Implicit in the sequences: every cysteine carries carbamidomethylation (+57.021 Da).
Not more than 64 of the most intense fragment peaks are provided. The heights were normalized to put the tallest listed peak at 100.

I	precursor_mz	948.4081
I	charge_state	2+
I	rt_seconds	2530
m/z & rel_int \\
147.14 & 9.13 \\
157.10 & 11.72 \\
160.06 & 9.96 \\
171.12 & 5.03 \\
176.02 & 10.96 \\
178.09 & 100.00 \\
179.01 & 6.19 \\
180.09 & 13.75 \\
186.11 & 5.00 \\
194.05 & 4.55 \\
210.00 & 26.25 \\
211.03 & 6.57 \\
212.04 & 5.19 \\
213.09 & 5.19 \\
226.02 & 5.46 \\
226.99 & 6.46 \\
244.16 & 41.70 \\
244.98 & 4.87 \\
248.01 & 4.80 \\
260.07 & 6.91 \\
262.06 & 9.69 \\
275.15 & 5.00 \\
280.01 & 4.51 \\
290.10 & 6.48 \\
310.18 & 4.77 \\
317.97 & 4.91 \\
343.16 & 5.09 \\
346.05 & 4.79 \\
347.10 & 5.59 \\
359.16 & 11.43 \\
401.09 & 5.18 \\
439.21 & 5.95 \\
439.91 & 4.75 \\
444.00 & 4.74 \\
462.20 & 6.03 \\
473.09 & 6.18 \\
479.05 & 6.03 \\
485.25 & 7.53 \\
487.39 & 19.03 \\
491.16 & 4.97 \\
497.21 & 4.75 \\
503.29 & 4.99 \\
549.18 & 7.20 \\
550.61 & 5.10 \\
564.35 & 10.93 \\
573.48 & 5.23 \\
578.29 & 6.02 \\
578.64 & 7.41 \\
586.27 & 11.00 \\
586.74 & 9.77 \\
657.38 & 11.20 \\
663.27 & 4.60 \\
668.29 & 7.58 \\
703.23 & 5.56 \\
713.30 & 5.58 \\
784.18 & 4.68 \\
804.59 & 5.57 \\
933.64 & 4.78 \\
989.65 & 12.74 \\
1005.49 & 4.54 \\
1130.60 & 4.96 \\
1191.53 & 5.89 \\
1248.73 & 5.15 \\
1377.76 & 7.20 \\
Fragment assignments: 147.14 is y1 | 157.10 is b2 | 244.16 is y2 or a3 | 359.16 is b4 or y3 | 487.39 is y4 | 491.16 is a5 | 586.27 is y5 | 657.38 is y6 | 804.59 is y7 | 989.65 is y10 | 1191.53 is y12 | 1248.73 is y13 | 1377.76 is y14
Best candidate: GVDSCEGDSGGAFAVQDPK (99%)
Error: +0.7 ppm; Matched intensity: 27%; Neutral mass: 1894.802 Da

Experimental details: Peptides were produced with trypsin as the protease. The technique used to fragment the peptides was HCD. MS2 resolution: low (0.5 m/z tolerance).